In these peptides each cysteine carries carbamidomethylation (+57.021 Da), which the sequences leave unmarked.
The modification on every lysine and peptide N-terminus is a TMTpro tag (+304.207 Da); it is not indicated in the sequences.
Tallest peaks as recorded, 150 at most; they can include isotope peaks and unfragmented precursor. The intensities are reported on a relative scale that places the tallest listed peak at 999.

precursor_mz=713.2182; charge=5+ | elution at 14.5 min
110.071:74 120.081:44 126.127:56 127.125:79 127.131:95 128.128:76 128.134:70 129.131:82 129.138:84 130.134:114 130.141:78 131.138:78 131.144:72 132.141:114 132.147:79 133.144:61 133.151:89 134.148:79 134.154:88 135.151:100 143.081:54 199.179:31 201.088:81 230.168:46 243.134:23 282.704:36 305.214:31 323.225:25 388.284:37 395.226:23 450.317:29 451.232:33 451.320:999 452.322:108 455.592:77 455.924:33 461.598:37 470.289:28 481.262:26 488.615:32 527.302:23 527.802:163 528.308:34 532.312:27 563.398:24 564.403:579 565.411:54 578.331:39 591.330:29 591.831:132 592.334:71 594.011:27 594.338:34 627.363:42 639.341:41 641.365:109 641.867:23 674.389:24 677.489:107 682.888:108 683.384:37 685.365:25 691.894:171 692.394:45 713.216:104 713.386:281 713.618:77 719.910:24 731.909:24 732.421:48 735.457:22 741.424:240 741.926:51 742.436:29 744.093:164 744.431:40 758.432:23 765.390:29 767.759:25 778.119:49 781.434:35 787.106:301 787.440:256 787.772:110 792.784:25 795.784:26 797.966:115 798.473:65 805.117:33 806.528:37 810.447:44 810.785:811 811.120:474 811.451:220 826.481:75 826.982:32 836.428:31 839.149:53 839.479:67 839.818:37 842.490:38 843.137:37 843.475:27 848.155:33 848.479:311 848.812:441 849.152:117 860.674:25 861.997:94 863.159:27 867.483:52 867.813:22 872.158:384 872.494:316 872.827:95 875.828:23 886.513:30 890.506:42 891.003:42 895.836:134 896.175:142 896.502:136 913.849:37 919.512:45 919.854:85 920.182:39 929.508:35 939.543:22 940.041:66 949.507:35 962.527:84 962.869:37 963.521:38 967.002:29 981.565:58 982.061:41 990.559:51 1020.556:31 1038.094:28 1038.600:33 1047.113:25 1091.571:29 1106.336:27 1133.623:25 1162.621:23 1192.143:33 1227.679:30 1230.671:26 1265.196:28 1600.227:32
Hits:
* SKDDQVTVIGAGVTLHEALAAAELLK - 99%
Chemical formula: C140[13C]21H272N34[15N]6O48; Precursor error: -1.5 ppm; Explained intensity: 81%; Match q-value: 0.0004; Protein match: Transketolase (TKT, P29401); Residues whose order the peaks leave open: S1-D3
What each peak is:
| m/z | ion |
|---|---|
| 451.320 | y1 |
| 810.785 | b18^3 |
| 564.403 | y2 |
| 811.120 | b18^3 13C |
| 848.812 | b19^3 13C |
| 872.158 | b20^3 |
| 872.494 | b20^3 13C |
| 848.479 | b19^3 |
| 787.106 | b17^3 |
| 787.440 | b17^3 13C |
| 741.424 | b8^2 |
| 811.451 | b18^3 13C2 |
| 691.894 | b7^2 |
| 744.093 | b16^3 |
| 527.802 | b4^2 |
| 896.175 | b21^3 13C |
| 896.502 | b21^3 13C2 |
| 895.836 | b21^3 |
| 591.831 | b5^2 |
| 849.152 | b19^3 13C2 |
| 797.966 | b9^2 |
| 130.134 | tag reporter |
| 132.141 | tag reporter |
| 787.772 | b17^3 13C2 |
| 641.365 | b6^2 |
| 682.888 | b7-H2O^2 |
| 452.322 | y1 13C |
| 677.489 | y3 |
| 713.216 | parent^5 |
| 135.151 | tag reporter |
| 872.827 | b20^3 13C2 |
| 127.131 | tag reporter |
| 861.997 | b11^2 |
| 133.151 | tag reporter |
| 134.154 | tag reporter |
| 919.854 | b22^3 13C |
| 962.527 | b23^3 |
| 129.138 | tag reporter |
| 129.131 | tag reporter |
| 201.088 | internal EA |
| 132.147 | tag reporter |
| 127.125 | tag reporter |
| 134.148 | tag reporter |
| 130.141 | tag reporter |
| 131.138 | tag reporter |
| 128.128 | tag reporter |
| 826.481 | b10^2 |
| 110.071 | Imm-H |
| 131.144 | tag reporter |
| 592.334 | b5^2 13C |
| 128.134 | tag reporter |
| 940.041 | b13^2 |
| 798.473 | b9^2 13C |
| 133.144 | tag reporter |
| 981.565 | b14-H2O^2 |
| 126.127 | tag reporter |
| 565.411 | y2 13C |
| 143.081 | internal AA |
| 990.559 | b14^2 |
| 741.926 | b8^2 13C |
| 732.421 | b8-H2O^2 |
| 692.394 | b7^2 13C |
| 919.512 | b22^3 |
| 890.506 | b12^2 |
| 891.003 | b12^2 13C |
| 982.061 | b14-H2O^2 13C |
| 744.431 | b16^3 13C |
| 920.182 | b22^3 13C2 |
| 842.490 | y13^2 |
| 806.528 | y4 |
| 683.384 | b7-H2O^2 13C |
| 962.869 | b23^3 13C |
| 282.704 | y2^2 |
| 528.308 | b4^2 13C |
| 1038.600 | b15-H2O^2 13C |
| 451.232 | internal LHEA |
| 826.982 | b10^2 13C |
| 305.214 | whole tag |
| 1038.094 | b15-H2O^2 |
| 470.289 | b3^2 |
| 1047.113 | b15^2 |
| 641.867 | b6^2 13C |
| 243.134 | internal EL |

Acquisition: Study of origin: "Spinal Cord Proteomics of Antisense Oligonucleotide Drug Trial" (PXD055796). Taxon: Homo sapiens. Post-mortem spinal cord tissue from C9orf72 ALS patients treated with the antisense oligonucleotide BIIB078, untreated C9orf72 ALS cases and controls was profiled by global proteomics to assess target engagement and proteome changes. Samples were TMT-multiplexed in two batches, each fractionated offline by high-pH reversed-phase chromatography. Sample details: run type: fraction series; material: spinal cord tissue; extract: high-pH reversed-phase peptide fraction; fraction: 23. The digest was prepared with trypsin. The spectra come from Orbitrap Astral, and fragmentation was by HCD.